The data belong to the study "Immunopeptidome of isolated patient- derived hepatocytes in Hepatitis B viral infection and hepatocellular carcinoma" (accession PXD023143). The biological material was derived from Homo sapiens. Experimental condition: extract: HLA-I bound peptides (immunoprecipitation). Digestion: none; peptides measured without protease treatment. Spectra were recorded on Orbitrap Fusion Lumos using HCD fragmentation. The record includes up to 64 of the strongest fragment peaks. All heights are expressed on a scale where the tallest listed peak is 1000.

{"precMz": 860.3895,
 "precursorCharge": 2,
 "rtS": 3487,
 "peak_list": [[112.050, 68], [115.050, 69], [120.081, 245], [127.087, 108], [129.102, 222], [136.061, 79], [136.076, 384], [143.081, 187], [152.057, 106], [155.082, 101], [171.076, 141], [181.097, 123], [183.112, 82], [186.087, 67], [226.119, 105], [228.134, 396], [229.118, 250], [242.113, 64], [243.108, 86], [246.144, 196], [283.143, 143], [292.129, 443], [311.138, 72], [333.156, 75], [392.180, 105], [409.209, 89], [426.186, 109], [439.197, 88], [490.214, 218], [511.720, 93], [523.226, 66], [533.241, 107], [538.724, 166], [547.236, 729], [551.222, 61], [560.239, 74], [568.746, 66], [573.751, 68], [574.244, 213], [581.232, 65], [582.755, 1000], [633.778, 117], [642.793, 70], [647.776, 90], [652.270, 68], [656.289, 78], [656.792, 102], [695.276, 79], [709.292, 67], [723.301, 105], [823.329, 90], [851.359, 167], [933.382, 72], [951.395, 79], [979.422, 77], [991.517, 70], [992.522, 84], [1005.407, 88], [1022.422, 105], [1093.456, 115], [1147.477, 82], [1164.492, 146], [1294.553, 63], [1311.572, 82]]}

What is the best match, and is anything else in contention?
AAQHDEAQQNAFYQV
Est. probability: 99%

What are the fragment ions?
120.081 = Imm-F; 136.076 = Imm-Y; 143.081 = b2; 186.087 = int(NA); 228.134 = y2-H2O; 229.118 = y2-NH3; 243.108 = int(QN); 246.144 = y2; 283.143 = int(FY-CO); 292.129 = int(YQ); 311.138 = int(FY); 333.156 = int(NAF); 392.180 = y3-NH3; 409.209 = y3; 426.186 = b8++; 439.197 = int(FYQ); 490.214 = b9++; 523.226 = b5; 538.724 = b10-NH3++; 547.236 = b10++; 573.751 = b11-H2O++; 574.244 = b11-NH3++; 582.755 = b11++; 647.776 = b12-NH3++; 652.270 = b6; 656.289 = b12++; 656.792 = b12++ isotope; 723.301 = b7; 851.359 = b8; 979.422 = b9; 1093.456 = b10; 1147.477 = b11-NH3; 1164.492 = b11; 1294.553 = b12-NH3; 1311.572 = b12

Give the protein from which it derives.
Immunoglobulin G-binding protein A (spa, P38507, Staphylococcus aureus), residues 36 to 50.

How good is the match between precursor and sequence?
The m/z calculates to 860.3897, so the error is -0.2 ppm.